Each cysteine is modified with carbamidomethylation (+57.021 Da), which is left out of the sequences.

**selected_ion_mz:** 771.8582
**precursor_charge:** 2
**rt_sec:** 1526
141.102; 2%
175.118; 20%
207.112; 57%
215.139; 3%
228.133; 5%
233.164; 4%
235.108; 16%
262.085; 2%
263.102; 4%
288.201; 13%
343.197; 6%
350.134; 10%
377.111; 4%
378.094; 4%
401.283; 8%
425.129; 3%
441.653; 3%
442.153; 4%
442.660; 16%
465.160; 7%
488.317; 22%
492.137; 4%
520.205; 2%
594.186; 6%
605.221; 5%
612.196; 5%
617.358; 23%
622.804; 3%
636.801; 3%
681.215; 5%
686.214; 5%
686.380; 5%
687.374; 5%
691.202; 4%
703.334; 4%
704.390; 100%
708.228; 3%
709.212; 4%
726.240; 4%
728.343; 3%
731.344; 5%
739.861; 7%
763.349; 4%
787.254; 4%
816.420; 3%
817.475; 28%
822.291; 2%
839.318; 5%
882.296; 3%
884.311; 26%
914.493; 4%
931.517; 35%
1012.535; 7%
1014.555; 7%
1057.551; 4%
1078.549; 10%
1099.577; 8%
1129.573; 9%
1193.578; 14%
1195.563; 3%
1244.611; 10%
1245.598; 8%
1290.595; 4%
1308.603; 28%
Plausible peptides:
* SFDDM(ox)NLSESLLR: 0.99
Calculated monoisotopic mass: 1541.7032 Da
Error: -0.9 ppm
Matched intensity: 77%
Bonds covered: 12 of 12
Species: Homo sapiens
Order not fixed by the main ion series: none
Fragment matches: 175.118 (y1), 288.201 (y2), 401.283 (y3), 488.317 (y4), 617.358 (y5), 704.390 (y6), 817.475 (y7), 931.517 (y8), 1078.549 (y9), 1193.578 (y10), 1308.603 (y11), 728.343 (y12++), 235.108 (b2), 350.134 (b3), 465.160 (b4), 612.196 (b5), 726.240 (b6), 839.318 (b7), 686.380 (y6-H2O), 914.493 (y8-NH3), 1014.555 (y9-CH4SO), 1129.573 (y10-CH4SO), 1244.611 (y11-CH4SO), 1290.595 (y11-H2O), 594.186 (b5-H2O), 708.228 (b6-H2O), 709.212 (b6-NH3), 822.291 (b7-NH3), 207.112 (a2), 739.861 (p-CH4SO++), 763.349 (p-NH3++), 228.133 (internal-NL), 262.085 (internal-M(ox)N), 263.102 (internal-FD), 377.111 (internal-DM(ox)N), 378.094 (internal-DDM(ox)), 492.137 (internal-DDM(ox)N)

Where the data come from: This sample is of Homo sapiens origin. Protein amino groups acetylated, ubiquitin removed by USP2 catalytic core, freed lysine amines chemically tagged; ubiquitinated peptides isolated by COFRADIC fractionation; LC-MS/MS on Q Exactive. Sample details: run type: fraction series; strain: Jurkat; material: cell lysate; extract: ubiquitinated peptides (COFRADIC enrichment); method: Q Exactive. For these spectra the fragmentation method was HCD.